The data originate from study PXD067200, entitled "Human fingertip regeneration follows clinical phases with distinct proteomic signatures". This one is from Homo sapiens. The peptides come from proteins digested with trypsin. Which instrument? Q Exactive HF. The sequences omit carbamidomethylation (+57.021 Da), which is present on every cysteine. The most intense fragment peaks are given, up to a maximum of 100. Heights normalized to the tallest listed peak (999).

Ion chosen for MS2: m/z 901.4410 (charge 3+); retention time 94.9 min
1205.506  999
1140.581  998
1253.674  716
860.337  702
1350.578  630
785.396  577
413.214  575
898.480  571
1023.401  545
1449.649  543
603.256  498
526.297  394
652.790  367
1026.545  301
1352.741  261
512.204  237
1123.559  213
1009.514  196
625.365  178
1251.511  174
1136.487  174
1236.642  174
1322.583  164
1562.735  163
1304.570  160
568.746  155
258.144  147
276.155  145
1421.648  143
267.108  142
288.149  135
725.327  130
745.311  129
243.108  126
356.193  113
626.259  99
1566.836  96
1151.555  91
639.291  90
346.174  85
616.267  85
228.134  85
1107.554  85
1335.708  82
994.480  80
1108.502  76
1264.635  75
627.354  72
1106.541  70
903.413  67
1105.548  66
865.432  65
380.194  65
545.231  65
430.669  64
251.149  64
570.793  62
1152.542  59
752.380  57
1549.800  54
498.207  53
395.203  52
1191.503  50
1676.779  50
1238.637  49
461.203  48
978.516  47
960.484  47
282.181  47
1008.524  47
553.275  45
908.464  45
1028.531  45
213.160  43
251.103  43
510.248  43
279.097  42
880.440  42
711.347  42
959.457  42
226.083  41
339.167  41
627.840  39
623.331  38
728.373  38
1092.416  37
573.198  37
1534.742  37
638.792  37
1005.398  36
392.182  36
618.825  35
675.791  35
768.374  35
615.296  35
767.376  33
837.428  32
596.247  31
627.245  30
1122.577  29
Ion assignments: y2 (276.155), y3 (413.214), y4 (526.297), y5 (625.365), y6 (785.396), y7 (898.480), y8 (1026.545), y9 (1140.581), y9(2+) (570.793), y10 (1253.674), y11 (1352.741), y13 (1566.836), b2 (288.149), b4 (545.231), b5 (616.267), b6 (745.311), b7 (860.337), b7(2+) (430.669), b8 (1023.401), b8(2+) (512.204), b9 (1136.487), b9(2+) (568.746), b10 (1251.511), b10(2+) (626.259), b11 (1350.578), b11(2+) (675.791), b12 (1449.649), b12(2+) (725.327), b13 (1562.735), b14 (1676.779), b16(2+) (959.457), y2-H2O (258.144), y3-H2O (395.203), y6-NH3 (768.374), y8-H2O (1008.524), y8-NH3 (1009.514), y9-H2O (1122.577), y9-NH3 (1123.559), y10-NH3 (1236.642), y10-NH3(2+) (618.825), y11-NH3 (1335.708), y13-NH3 (1549.800), b8-H2O (1005.398), a11 (1322.583), a12 (1421.648), a13 (1534.742), VL internal (213.160), LN internal (228.134), NQ internal (243.108), DY-CO internal (251.103), LH internal (251.149), HE internal (267.108), DY internal (279.097), LNQ internal (356.193), LHE internal (380.194), DYL internal (392.182), CVLH internal (510.248), PCAED internal (573.198)
Sequences that fit: {"RMPCAEDYLS[+27.9949]VVLNQLCVLHEK": "90%"}
Elemental formula: C116H188N32O36S3 | Share of listed intensity explained: 74% | Taxon: Homo sapiens | Stretches of unproven order: R1-M2, P3-C4, E21-K22